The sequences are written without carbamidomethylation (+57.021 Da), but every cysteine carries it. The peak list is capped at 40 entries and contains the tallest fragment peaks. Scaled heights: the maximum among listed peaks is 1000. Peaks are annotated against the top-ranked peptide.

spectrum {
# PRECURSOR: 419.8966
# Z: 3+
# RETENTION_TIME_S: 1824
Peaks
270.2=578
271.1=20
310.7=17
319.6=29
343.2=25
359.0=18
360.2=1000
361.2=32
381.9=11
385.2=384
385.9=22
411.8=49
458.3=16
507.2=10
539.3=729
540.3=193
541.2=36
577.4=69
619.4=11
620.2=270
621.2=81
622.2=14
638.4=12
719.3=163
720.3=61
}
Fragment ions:
- y5++, 270.2
- y6++, 319.6
- y3, 343.2
- b6++, 360.2
- y5, 539.3
- y5 isotope, 540.3
- b5, 620.2
- b5 isotope, 621.2
- y6, 638.4
- b6, 719.3
- b6 isotope, 720.3
Potential peptides:
* FDDEIVPVPVK	90%
Molecular formula: C59H92N12O18
Calculated mass: 1256.6653 Da
Precursor mass error: +2.2 ppm
Backbone bonds with an ion: 3 of 10
From protein: Acetyl-CoA acetyltransferase (B2M23_01195, A0AAC9QRC8)
Organism: Eubacterium limosum
Order not fixed by the main ion series: F1-I5, P7-V8, P9-K11

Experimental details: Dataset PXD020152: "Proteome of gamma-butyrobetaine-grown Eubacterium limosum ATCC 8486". The sample is from Eubacterium limosum. Experimental condition: strain: ATCC 8486; genome: CP019962.1; material: cells; treatment: gamma-butyrobetaine as growth substrate; dose: 50 mM; medium: defined anaerobic low salt medium. Peptides were generated by digestion with trypsin. Acquired on Orbitrap Fusion. Fragment masses are of low resolution, good to about 0.5 m/z.